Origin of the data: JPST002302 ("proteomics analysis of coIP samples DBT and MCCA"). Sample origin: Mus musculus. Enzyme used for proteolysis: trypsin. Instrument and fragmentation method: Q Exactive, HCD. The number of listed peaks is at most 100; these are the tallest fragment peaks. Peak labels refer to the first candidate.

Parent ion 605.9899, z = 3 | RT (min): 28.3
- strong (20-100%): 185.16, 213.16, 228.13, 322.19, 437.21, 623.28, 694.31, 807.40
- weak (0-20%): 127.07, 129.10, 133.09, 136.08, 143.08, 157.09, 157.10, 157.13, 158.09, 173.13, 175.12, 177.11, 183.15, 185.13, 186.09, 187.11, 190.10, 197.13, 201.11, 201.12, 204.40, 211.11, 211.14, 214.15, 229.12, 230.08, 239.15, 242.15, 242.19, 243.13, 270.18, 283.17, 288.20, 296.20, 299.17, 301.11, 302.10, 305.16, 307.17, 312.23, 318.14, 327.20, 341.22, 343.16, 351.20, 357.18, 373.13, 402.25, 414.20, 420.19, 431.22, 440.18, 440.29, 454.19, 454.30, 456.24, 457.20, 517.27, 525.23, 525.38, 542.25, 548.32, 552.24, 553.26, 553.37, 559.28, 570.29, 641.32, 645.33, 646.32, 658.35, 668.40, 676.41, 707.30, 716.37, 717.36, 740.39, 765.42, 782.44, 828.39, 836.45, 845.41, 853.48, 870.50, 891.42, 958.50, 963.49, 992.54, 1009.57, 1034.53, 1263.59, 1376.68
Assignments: 175.12 y1; 322.19 y2; 437.21 y3; 552.24 y4; 623.28 y5; 694.31 y6; 807.40 y7; 963.49 y8; 1034.53 y9; 1263.59 y11; 1376.68 y12; 213.16 b2; 312.23 b3; 440.29 b4; 553.37 b5; 668.40 b6; 782.44 b7; 853.48 b8; 1009.57 b9; 158.09 y1-17; 305.16 y2-17; 420.19 y3-17; 765.42 b7-17; 836.45 b8-17; 992.54 b9-17; 185.16 a2; 525.38 a5; 143.08 int. AA; 157.13 int. LA-28; 185.13 int. LA; 186.09 int. NA; 201.12 int. ID-28; 214.15 int. QI-28; 228.13 int. VQ; 229.12 int. ID; 230.08 int. DN; 242.15 int. QI; 242.19 int. K[+27.9949]L-28; 270.18 int. K[+27.9949]L; 301.11 int. DNA; 302.10 int. ADD; 327.20 int. VVQ; 341.22 int. VQI; 343.16 int. IDN; 357.18 int. QID; 373.13 int. AADD; 414.20 int. IDNA; 456.24 int. VQID; 457.20 int. DNAK[+27.9949]
Hits: {"LVVQIDNAK[+27.9949]LAADDFR": "high"}
Modified residues: formylation on K9
Formula: C80H130N22O26
Calculated mass: 1814.9527 Da
Error: -2.6 ppm
Intensity explained: 74%
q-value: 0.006
Observed mass: 1814.948 Da